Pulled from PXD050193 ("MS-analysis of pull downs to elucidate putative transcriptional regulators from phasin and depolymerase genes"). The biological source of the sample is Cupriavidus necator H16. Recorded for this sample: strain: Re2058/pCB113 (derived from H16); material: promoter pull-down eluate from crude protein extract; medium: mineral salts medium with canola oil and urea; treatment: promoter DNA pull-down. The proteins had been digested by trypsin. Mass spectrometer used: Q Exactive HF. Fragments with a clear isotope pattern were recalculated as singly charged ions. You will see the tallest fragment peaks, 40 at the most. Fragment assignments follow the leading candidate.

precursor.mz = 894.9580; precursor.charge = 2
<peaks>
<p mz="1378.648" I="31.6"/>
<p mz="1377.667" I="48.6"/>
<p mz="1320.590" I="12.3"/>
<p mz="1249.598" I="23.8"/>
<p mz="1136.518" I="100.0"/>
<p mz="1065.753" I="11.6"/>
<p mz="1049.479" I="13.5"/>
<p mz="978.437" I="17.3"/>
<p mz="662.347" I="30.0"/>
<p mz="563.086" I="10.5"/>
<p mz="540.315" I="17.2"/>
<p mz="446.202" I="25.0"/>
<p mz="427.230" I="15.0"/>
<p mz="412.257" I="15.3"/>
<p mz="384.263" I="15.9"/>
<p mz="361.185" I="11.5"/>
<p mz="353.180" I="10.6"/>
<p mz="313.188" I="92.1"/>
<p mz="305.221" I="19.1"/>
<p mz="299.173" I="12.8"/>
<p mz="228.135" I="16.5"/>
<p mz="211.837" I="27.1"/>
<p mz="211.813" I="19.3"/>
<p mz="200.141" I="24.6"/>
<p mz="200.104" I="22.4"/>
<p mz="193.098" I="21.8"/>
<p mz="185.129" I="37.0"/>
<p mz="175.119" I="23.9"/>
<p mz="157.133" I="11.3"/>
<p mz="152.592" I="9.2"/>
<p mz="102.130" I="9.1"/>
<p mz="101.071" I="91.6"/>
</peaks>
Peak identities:
immonium Q	101.07
a2	157.13
y1	175.12
b2	185.13
int AQ	200.10
int QV-CO	200.14
int QV	228.14
int AQV	299.17
b3	313.19
y3	361.19
a4	384.26
b4	412.26
b6	540.32
y6	662.35
y9	978.44
y10	1049.48
y11	1136.52
y12	1249.60
y14	1377.67
Candidate sequences:
1. IAQVGAISANSDTSIGER, 0.99
Formula: C73H125N23O29 | Theoretical neutral mass: 1787.9014 Da | Error: +0.1 ppm | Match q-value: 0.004 | Precursor neutral mass: 1787.901 Da | Specificity: one end was not made by the enzyme | Stretches of unproven order: I1-A2, G5-A6, N10-D12, T13-I15, G16-E17